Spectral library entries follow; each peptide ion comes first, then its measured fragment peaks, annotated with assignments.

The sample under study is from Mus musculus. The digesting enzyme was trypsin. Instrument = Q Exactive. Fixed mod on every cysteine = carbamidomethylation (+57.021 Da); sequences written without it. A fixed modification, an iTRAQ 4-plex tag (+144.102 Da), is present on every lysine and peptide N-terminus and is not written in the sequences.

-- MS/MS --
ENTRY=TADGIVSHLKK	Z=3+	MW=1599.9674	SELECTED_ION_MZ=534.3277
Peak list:
999.657 0.139 (y6)
922.555 0.402
922.444 0.116
900.587 0.248 (y5)
823.486 0.194
813.556 0.140 (y4)
806.458 0.177
728.944 0.376
695.421 0.259
678.417 0.120 (y10^2+)
676.497 0.268 (y3)
663.363 0.133
602.327 0.286 (b5)
585.385 0.314 (y8^2+)
563.412 0.299 (y2)
506.291 0.290
500.331 0.167 (y6^2+)
489.243 0.255 (b4)
450.797 0.238 (y5^2+)
432.220 0.218 (b3)
419.274 0.128
407.282 0.180 (y4^2+)
404.299 0.339
402.247 0.168
387.236 0.281
372.237 0.125
338.751 0.153 (y3^2+)
304.161 0.223
301.199 0.198
291.215 1.000 (y1)
274.152 0.219
246.157 0.219 (b1)
244.177 0.157
228.182 0.132
218.162 0.147 (a1)
216.182 0.113
175.119 0.352
145.109 0.700 (cleaved tag)
136.076 0.114
110.071 0.358 (imm. H)
Match confidence: 99%

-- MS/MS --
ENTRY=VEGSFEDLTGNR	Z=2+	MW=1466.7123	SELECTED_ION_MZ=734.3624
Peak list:
1323.616 0.842
1322.632 0.225
1224.549 0.681 (y11)
1206.536 0.204 (y11-H2O)
1095.507 0.480 (y10)
1038.480 0.141 (y9)
951.453 0.174 (y8)
908.412 0.371 (b7)
810.400 0.108
804.385 0.144 (y7)
793.385 0.113 (b6)
675.342 0.227 (y6)
629.374 0.104
603.314 0.098
560.315 1.000 (y5)
558.337 0.111
543.288 0.100 (y5-NH3)
517.276 0.165 (b4)
499.263 0.192 (b4-H2O)
488.303 0.102
474.268 0.190
447.232 0.125 (y4)
430.241 0.125 (b3)
430.204 0.108 (y4-NH3)
392.146 0.095 (int. FED)
388.267 0.115
373.219 0.167 (b2)
346.183 0.148 (y3)
345.225 0.139 (a2)
312.130 0.088
291.214 0.203
272.136 0.136 (y2-NH3)
258.194 0.123
244.177 0.271 (b1)
216.182 0.310 (a1)
175.119 0.522 (y1)
158.093 0.128 (y1-NH3)
145.109 0.973 (cleaved tag)
120.081 0.136 (imm. F)
110.071 0.220
Match confidence: 99%